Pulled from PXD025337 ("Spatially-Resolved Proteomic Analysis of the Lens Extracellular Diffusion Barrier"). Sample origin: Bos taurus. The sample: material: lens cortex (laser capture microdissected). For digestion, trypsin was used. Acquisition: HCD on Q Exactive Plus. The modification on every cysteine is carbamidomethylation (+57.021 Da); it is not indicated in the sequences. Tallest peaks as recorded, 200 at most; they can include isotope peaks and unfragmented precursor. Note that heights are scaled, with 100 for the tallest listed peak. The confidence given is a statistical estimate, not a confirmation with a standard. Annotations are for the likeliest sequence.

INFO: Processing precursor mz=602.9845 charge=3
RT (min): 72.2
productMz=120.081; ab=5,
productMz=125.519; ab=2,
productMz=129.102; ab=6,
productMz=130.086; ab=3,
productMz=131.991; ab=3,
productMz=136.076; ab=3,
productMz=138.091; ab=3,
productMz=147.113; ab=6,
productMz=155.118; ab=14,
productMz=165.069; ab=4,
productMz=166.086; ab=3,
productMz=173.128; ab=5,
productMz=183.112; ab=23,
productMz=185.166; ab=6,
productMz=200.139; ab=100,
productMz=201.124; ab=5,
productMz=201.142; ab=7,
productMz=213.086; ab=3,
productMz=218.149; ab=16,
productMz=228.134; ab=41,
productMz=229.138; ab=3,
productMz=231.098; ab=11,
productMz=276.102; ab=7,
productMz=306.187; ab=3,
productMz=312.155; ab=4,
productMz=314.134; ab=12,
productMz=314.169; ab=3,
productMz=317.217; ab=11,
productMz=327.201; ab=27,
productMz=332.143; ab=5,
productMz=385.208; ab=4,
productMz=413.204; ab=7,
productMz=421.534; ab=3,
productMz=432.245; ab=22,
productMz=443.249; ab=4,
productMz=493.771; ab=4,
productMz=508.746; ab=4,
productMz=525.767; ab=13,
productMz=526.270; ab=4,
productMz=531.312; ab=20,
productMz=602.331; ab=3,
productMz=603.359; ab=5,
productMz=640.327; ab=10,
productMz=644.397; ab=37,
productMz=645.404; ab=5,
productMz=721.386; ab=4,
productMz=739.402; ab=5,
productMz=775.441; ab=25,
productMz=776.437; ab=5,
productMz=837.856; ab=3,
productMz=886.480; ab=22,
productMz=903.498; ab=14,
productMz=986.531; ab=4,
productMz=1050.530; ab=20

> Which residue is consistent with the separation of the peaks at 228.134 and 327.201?
The interval measures 99.067 and matches valine (V), residue mass 99.068.

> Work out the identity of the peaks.
y1+ = 147.11, y2+ = 218.15, y3+ = 317.22, y4+ = 432.25, y5+ = 531.31, y6+ = 644.40, y7+ = 775.44, y8+ = 903.50, y9+ = 1050.53, y9++ = 525.77, b2+ = 228.13, b3+ = 327.20, y1-H2O+ = 129.10, y1-NH3+ = 130.09, y2-NH3+ = 201.12, y8-H2O++ = 443.25, y9-CH4SO+ = 986.53, y9-CH4SO++ = 493.77, b6-H2O+ = 640.33, b7-H2O+ = 739.40, a2+ = 200.14, internal TE-H2O = 213.09, internal TE = 231.10, internal M[Oxidation]Q = 276.10, internal TET-H2O = 314.13, internal VDV = 314.17, internal TET = 332.14, internal VDVA = 385.21, a2+ isotope = 201.14, b2+ isotope = 229.14, y9++ isotope = 526.27, y6+ isotope = 645.40, y7+ isotope = 776.44

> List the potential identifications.
NLVTETVM[Oxidation]QMLVDVAK
How sure: high
Could also be: none

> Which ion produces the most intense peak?
m/z 200.139, ion a2+, the first 2 residues (NL), charge 1+, minus CO.

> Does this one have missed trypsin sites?
No site was missed.

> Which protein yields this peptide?
Glucose-6-phosphate isomerase (GPI, Q3ZBD7), residues 58 to 73.